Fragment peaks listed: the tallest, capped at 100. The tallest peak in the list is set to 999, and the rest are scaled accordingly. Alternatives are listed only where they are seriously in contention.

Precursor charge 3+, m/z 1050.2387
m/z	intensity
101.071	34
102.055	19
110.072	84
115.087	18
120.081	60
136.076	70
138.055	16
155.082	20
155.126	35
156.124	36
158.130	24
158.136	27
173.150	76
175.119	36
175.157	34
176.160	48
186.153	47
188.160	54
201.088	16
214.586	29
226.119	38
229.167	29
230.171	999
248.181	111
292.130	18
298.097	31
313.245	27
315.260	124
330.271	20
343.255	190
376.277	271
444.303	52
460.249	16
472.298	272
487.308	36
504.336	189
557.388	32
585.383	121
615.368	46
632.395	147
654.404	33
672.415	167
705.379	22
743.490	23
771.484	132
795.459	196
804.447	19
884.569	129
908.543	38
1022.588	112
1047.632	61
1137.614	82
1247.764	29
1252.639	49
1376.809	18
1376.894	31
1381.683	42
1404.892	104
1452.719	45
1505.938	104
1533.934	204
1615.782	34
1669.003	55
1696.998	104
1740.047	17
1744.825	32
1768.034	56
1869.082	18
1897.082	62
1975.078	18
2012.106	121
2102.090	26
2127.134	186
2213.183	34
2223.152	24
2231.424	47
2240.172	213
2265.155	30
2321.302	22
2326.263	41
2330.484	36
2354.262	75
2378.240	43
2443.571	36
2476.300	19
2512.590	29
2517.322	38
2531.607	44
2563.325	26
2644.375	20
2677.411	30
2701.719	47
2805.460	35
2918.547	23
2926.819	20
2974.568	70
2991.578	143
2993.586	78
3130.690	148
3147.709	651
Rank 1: (tmt)-LELSVLYK(tmt)EYAEDDNIYQQK(tmt), confident, 99%
Mods: a TMT 6/10/11-plex tag on the N-terminus, a TMT 6/10/11-plex tag on K8 and a TMT 6/10/11-plex tag on K20; Molecular formula: C135[13C]12H229N28[15N]3O44; Precursor error: -0.2 ppm; Matched intensity: 65%; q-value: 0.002; Source protein: Ubiquitin thioesterase OTUB1 (OTUB1, Q96FW1); Residues: 52-71; Neutral mass: 3147.694 Da
Fragment matches:
| m/z | ion |
|---|---|
| 230.171 | intact tag |
| 472.298 | b2 |
| 376.277 | y1 |
| 1533.934 | b9 |
| 795.459 | y4 |
| 343.255 | b1 |
| 504.336 | y2 |
| 2127.134 | b14 |
| 672.415 | b4 |
| 632.395 | y3 |
| 771.484 | b5 |
| 884.569 | b6 |
| 315.260 | a1 |
| 2012.106 | b13 |
| 585.383 | b3 |
| 1022.588 | y6 |
| 1696.998 | b10 |
| 1404.892 | b8 |
| 1505.938 | a9 |
| 1137.614 | y7 |
| 2354.262 | b16 |
| 136.076 | imm. Y |
| 1897.082 | b12 |
| 1047.632 | b7 |
| 1768.034 | b11 |
| 1669.003 | a10 |
| 444.303 | a2 |
| 1252.639 | y8 |
| 615.368 | y3-NH3 |
| 1452.719 | y10 |
| 2378.240 | y15 |
| 1381.683 | y9 |
| 2326.263 | a16 |
| 908.543 | y5 |
| 2517.322 | b17 |
| 487.308 | y2-NH3 |
| 101.071 | imm. Q |
| 1615.782 | y11 |
| 654.404 | b4-H2O |
| 1744.825 | y12 |
| 557.388 | a3 |
| 1376.894 | a8 |
| 2677.411 | y18 |
| 2265.155 | y14 |
| 2102.090 | y13 |
| 2223.152 | b15-H2O |
| 743.490 | a5 |
| 102.055 | imm. E |
| 1869.082 | a12 |
| 292.130 | internal YQ |
| 1740.047 | a11 |
| 201.088 | internal AE |

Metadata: Sample species: Homo sapiens. Sample conditions: strain: iPSC line with NKX2-1 GFP and SFTPC tdTomato reporters; material: iPSC-derived alveolar epithelial type 2 cells; genotype: doxycycline-inducible KRAS G12D in AAVS1; extract: whole proteome; tmt mix: doxycycline vs vehicle. The protease here was trypsin. Instrument = Q Exactive HF-X. The peak lists were processed by MaxQuant, which moves fragments of known charge to their 1+ m/z.